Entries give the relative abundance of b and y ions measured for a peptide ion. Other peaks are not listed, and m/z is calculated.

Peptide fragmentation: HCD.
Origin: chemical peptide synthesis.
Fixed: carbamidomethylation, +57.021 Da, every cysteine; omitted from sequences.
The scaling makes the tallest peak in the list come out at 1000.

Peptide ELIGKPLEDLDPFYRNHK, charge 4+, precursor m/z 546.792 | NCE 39
147.1128|815 y1
243.1339|351 b2
284.1717|296 y2
481.2538|1000 y7²⁺
548.6107|62 y13³⁺
554.3157|78 y4
595.3093|127 y9²⁺
634.3316|80 b16³⁺
652.8228|141 y10²⁺
717.3791|326 y5
773.8860|141 y12²⁺
822.4125|337 y13²⁺
864.4475|209 y6
961.5002|942 y7
1076.5272|140 y8

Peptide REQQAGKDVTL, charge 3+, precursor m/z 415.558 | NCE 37
132.1019|1000 y1
207.6084|58 b3²⁺
233.1496|215 y2
271.6377|47 b4²⁺
286.1510|579 b2
307.1562|24 b5²⁺
414.2096|878 b3
457.2279|732 b8²⁺
506.7621|83 b9²⁺
542.2681|736 b4
575.3399|35 y5
613.3052|355 b5
632.3614|101 y6
670.3267|890 b6
703.3985|28 y7
798.4217|172 b7
913.4486|223 b8

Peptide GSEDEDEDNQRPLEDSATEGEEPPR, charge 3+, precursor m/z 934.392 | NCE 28
145.0608|107 b2
175.1190|102 y1
274.1034|113 b3
369.2245|1000 y3
389.1303|161 b4
498.2671|221 y4
518.1729|181 b5
638.2396|103 b11²⁺
684.3311|864 y6
763.8521|286 y14²⁺
813.3737|503 y7
841.9026|579 y15²⁺
905.9319|134 y16²⁺
914.4214|810 y8
962.9534|446 y17²⁺
985.4585|236 y9
1020.4669|660 y18²⁺
1072.4906|278 y10
1084.9882|497 y19²⁺
1142.5016|865 y20²⁺
1187.5175|309 y11
1207.0229|248 y21²⁺
1264.5364|608 y22²⁺
1275.4720|252 b11

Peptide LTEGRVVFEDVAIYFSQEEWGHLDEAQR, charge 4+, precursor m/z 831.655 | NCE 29
175.1190|172 y1
215.1390|175 b2
303.1775|57 y2
374.2146|78 y3
463.2279|58 y8²⁺
503.2572|161 y4
516.2797|42 b9²⁺
556.2676|68 y9²⁺
573.7931|587 b10²⁺
618.2842|117 y5
623.3273|263 b11²⁺
656.3726|45 b6
658.8459|239 b12²⁺
685.3102|107 y11²⁺
715.3879|45 b13²⁺
731.3682|239 y6
749.3395|163 y12²⁺
755.4410|242 b7
792.8555|565 y13²⁺
866.3897|840 y14²⁺
868.4272|164 y7
902.5094|152 b8
925.4486|321 y8
947.9214|1000 y15²⁺
1004.4634|321 y16²⁺
1031.5520|168 b9
1037.1599|74 y26³⁺
1039.9819|259 y17²⁺
1070.8424|63 y27³⁺
1111.5280|193 y9
1146.5790|429 b10
1147.0297|58 y19²⁺
1240.5706|118 y10
1245.6473|110 b11
1316.6844|373 b12
1369.6132|90 y11
1429.7686|102 b13

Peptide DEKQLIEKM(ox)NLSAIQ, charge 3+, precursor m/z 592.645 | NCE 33
147.0764|1000 y1
245.0768|69 b2
260.1605|98 y2
307.6609|7 b5²⁺
364.2029|12 b6²⁺
373.1718|58 b3
501.2303|92 b4
566.2894|22 b9²⁺
614.3144|151 b5
623.3108|121 b10²⁺
679.8528|54 b11²⁺
702.3818|112 y12²⁺
723.3689|43 b12²⁺
727.3985|132 b6
758.8875|105 b13²⁺
792.3920|13 y7
815.4294|32 b14²⁺
856.4411|36 b7
984.5360|12 b8

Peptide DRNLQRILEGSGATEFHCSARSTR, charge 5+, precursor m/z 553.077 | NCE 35
175.1190|1000 y1
272.1353|32 b2
276.1666|42 y2
325.4910|338 y8³⁺
339.1881|72 y6²⁺
363.1987|44 y3
374.5138|271 y9³⁺
392.2146|63 b6²⁺
419.2034|506 y7²⁺
448.7567|42 b7²⁺
451.2106|159 y11³⁺
487.7329|838 y8²⁺
505.2987|173 b8²⁺
561.2671|920 y9²⁺
569.8200|201 b9²⁺
590.3369|69 y5
598.3307|216 b10²⁺
625.7884|619 y10²⁺
641.8467|158 b11²⁺
670.3575|721 b12²⁺
676.3122|346 y11²⁺
705.8760|350 b13²⁺
756.3999|163 b14²⁺
820.9212|159 b15²⁺